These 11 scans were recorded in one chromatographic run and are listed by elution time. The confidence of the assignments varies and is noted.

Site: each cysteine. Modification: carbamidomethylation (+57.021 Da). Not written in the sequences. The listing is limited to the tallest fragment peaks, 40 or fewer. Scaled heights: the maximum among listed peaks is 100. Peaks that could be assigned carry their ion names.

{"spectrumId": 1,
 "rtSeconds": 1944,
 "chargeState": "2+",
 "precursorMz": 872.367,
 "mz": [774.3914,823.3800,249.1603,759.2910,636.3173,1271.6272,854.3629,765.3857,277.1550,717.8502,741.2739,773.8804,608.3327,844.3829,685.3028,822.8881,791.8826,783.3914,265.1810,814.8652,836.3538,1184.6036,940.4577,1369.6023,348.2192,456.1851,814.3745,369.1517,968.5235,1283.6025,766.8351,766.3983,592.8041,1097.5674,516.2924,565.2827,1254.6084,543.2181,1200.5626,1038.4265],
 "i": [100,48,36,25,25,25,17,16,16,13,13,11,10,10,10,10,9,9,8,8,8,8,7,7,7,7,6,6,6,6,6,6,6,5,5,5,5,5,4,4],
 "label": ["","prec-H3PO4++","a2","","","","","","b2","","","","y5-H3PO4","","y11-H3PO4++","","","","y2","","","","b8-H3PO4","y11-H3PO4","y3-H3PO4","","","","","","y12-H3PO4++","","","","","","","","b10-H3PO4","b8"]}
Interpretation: LYSSEES(+79.97)R(+6.02)PYT(+79.97)NK(+4.03)
P(correct): 35%
Not ruled out: LYSS(+79.97)EESR(+6.02)PYT(+79.97)NK(+4.03) (confidence 30%); LYS(+79.97)SEESR(+6.02)PYT(+79.97)NK(+4.03) (confidence 20%)
From protein: Cyclin-dependent kinase 13 (CDK13, Q14004) | Residues: 861-873

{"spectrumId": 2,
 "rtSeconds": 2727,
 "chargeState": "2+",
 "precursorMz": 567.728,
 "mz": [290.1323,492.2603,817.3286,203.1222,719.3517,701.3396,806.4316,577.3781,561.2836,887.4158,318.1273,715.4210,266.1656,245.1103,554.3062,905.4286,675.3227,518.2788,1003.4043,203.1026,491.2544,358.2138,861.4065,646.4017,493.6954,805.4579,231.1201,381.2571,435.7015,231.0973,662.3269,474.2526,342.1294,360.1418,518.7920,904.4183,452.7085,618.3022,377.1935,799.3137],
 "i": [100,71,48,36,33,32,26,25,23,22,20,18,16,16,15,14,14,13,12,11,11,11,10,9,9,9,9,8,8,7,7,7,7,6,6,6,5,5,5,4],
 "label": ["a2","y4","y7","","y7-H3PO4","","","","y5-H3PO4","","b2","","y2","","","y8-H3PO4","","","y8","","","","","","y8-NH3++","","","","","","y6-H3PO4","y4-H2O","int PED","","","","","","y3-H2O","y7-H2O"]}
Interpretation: MWGTS(+79.97)PEDK(+4.03)
P(correct): 98%
Backbone bonds with an ion: 4 of 8 | From protein: mRNA (2'-O-methyladenosine-N(6)-)-methyltransferase (PCIF1, Q9H4Z3) | Residues: 155-163

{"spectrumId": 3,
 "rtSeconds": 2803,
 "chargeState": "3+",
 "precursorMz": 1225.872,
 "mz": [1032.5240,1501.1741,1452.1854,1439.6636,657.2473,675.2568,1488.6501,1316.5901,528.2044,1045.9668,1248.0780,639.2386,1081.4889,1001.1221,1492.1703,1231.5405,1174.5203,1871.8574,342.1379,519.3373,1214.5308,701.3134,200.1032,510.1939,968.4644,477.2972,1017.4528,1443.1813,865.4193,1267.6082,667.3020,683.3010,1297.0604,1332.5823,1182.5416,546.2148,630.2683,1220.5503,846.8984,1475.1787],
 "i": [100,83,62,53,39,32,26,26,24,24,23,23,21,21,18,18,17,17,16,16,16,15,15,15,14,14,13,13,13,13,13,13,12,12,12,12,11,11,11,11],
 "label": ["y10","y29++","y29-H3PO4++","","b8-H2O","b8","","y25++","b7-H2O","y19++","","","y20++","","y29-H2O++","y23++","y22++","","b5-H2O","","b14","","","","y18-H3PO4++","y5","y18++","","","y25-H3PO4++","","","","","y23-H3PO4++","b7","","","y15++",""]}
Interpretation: SGGGTGEEPGSQGLNGEAGPEDSTR(+6.02)ET(+79.97)PSQENGPTAK(+4.03)
P(correct): 45%
Not ruled out: SGGGTGEEPGSQGLNGEAGPEDS(+79.97)TR(+6.02)ETPSQENGPTAK(+4.03) (confidence 30%); SGGGTGEEPGSQGLNGEAGPEDST(+79.97)R(+6.02)ETPSQENGPTAK(+4.03) (confidence 10%)
From protein: Protein phosphatase 1G (PPM1G, O15355) | Residues: 173-209

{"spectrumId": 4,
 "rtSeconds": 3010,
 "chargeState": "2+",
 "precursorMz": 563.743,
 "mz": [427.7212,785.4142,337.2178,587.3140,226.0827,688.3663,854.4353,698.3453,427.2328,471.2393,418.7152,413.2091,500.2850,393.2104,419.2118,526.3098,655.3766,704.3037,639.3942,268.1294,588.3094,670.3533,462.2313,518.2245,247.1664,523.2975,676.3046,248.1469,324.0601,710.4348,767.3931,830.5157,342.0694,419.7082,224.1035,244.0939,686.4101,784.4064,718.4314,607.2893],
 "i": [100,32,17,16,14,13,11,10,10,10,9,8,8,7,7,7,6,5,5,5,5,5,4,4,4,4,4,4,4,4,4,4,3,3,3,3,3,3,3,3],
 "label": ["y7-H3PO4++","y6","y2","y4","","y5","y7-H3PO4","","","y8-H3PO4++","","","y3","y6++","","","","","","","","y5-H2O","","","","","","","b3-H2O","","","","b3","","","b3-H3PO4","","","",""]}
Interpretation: SSS(+79.97)PTSYWK(+4.03)
P(correct): 95%
Backbone bonds with an ion: 5 of 8 | From protein: Unconventional myosin-XVIIIa (MYO18A, Q92614) | Residues: 2005-2013

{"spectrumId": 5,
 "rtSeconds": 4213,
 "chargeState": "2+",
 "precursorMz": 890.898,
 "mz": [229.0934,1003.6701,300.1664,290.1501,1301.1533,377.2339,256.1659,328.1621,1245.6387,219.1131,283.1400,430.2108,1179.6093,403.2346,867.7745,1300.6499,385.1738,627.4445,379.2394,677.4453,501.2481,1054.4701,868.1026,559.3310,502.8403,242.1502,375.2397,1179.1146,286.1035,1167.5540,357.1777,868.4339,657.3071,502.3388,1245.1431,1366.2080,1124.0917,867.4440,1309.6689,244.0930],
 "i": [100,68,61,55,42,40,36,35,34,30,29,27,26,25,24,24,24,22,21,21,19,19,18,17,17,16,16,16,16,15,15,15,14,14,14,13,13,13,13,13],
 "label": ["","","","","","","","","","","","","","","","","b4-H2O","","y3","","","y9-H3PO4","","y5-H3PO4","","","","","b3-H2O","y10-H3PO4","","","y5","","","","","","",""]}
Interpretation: TDSVIIADQT(+79.97)PT(+79.97)PTR(+6.02)
P(correct): 80%

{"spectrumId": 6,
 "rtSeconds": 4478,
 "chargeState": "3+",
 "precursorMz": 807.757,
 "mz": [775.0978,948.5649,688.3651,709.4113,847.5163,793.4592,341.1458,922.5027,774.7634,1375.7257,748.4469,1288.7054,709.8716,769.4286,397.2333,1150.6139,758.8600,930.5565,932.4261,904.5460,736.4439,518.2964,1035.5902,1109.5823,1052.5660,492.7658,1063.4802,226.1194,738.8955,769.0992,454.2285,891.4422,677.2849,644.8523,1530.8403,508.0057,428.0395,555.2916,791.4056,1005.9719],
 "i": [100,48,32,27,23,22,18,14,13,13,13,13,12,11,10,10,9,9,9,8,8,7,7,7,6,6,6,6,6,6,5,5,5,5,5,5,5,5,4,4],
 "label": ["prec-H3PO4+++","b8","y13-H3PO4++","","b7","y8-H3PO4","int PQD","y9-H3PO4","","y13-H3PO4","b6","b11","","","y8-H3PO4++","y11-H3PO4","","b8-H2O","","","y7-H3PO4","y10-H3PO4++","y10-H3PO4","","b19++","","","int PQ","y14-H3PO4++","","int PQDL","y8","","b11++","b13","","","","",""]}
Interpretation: FLR(+6.02)EPVVTPQDLEGPGR(+6.02)AES(+79.97)K(+4.03)
P(correct): 90%
Backbone bonds with an ion: 6 of 20 | From protein: Microtubule-associated protein 1S (MAP1S, Q66K74) | Residues: 453-473

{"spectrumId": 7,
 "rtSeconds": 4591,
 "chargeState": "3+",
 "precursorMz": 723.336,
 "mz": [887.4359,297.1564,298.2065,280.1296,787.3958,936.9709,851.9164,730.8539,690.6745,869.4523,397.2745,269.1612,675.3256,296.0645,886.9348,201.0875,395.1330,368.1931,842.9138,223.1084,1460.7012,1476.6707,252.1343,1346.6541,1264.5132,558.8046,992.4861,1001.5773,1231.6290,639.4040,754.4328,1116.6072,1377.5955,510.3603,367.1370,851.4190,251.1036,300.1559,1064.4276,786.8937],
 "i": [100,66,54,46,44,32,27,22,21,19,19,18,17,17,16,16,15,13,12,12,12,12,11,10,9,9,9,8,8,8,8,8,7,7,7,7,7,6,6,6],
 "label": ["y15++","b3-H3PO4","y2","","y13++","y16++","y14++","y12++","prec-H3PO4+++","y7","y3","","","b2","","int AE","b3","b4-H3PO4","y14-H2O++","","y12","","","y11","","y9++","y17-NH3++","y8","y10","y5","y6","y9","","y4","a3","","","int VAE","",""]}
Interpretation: S(+79.97)QVAELNDDDK(+4.03)DDEIVFK(+4.03)
P(correct): 99%
Backbone bonds with an ion: 15 of 17 | From protein: MKI67 FHA domain-interacting nucleolar phosphoprotein (NIFK, Q9BYG3) | Residues: 247-264

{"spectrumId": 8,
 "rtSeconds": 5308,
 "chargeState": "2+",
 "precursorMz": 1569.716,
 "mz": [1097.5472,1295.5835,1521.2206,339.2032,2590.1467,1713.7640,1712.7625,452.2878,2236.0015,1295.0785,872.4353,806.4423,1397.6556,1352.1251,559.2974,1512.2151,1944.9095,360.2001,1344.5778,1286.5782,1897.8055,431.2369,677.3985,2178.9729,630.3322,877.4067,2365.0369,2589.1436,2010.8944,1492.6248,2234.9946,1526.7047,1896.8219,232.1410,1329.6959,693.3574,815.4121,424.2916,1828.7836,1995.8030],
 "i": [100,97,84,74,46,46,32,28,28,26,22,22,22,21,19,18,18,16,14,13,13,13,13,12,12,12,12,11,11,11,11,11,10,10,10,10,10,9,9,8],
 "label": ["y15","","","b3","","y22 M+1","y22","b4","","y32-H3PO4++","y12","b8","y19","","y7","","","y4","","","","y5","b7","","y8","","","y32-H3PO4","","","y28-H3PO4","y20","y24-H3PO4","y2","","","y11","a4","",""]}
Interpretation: PLQLPGAEGPAIS(+79.97)DGEEGGGEPGAGGGAAGAAGAGR
P(correct): 90%
Backbone bonds with an ion: 15 of 35 | From protein: La-related protein 1 (LARP1, Q6PKG0) | Residues: 78-113

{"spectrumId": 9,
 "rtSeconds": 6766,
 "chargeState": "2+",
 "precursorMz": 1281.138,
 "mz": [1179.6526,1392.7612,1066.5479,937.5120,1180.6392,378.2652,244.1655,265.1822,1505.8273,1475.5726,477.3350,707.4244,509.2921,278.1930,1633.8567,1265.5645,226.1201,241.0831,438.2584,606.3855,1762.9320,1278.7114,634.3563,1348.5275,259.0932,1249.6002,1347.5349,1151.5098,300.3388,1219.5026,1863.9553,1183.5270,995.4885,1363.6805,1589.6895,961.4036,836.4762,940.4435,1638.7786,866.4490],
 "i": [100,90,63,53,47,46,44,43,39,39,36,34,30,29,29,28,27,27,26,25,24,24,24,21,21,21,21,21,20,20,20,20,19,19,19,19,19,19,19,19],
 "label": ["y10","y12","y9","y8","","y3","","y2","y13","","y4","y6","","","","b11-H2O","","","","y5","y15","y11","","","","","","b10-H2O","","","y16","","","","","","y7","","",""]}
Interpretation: LTQT(+79.97)SSTEQLNVLETETEVLNK(+4.03)
P(correct): 35%
Not ruled out: LTQTS(+79.97)STEQLNVLETETEVLNK(+4.03) (confidence 30%); LT(+79.97)QTSSTEQLNVLETETEVLNK(+4.03) (confidence 15%); LTQTSS(+79.97)TEQLNVLETETEVLNK(+4.03) (confidence 10%)
From protein: WD repeat-containing protein 44 (WDR44, Q5JSH3) | Residues: 157-178

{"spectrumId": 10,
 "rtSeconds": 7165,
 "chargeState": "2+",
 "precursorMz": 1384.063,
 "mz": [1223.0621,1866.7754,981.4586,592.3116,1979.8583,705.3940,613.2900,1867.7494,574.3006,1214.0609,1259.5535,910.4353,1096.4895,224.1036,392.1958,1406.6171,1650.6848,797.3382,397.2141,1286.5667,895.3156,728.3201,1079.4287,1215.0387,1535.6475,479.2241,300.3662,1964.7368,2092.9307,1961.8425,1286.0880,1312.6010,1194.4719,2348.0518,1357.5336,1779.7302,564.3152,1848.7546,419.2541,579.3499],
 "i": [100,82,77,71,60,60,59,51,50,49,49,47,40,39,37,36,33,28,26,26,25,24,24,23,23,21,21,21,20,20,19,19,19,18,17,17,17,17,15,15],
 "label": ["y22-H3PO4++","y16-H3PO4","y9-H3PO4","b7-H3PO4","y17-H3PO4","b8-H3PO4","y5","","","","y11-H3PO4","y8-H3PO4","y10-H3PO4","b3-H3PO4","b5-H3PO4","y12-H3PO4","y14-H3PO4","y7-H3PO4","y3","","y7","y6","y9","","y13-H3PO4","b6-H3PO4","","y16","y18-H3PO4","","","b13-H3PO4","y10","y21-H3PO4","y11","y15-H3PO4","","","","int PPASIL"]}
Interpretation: GS(+79.97)PPASILSEDEFYDALS(+79.97)DSESER(+6.02)
P(correct): 98%
Backbone bonds with an ion: 8 of 23 | From protein: Oxysterol-binding protein-related protein 1 (OSBPL1A, Q9BXW6) | Residues: 464-487

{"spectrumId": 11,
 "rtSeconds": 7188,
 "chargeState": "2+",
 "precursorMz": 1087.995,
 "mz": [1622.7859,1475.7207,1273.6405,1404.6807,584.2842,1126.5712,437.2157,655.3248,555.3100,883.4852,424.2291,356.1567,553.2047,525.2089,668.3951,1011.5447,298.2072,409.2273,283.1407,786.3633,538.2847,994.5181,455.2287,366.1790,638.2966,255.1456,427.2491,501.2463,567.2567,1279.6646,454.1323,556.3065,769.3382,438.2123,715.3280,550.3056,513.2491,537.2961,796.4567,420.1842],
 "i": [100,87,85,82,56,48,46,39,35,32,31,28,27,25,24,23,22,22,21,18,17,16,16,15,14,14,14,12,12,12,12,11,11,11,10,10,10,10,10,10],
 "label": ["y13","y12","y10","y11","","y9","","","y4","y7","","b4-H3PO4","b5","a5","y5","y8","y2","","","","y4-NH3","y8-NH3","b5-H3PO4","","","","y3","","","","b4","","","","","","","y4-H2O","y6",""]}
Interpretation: ATS(+79.97)NVFAMFDQSQIQEFK(+4.03)
P(correct): 55%
Not ruled out: AT(+79.97)SNVFAMFDQSQIQEFK(+4.03) (confidence 45%)

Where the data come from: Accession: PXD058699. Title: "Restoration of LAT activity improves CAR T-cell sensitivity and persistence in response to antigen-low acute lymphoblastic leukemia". This one is from Homo sapiens. The proteins were cleaved with trypsin. Spectra were acquired by HCD fragmentation; the instrument was Q Exactive HF-X.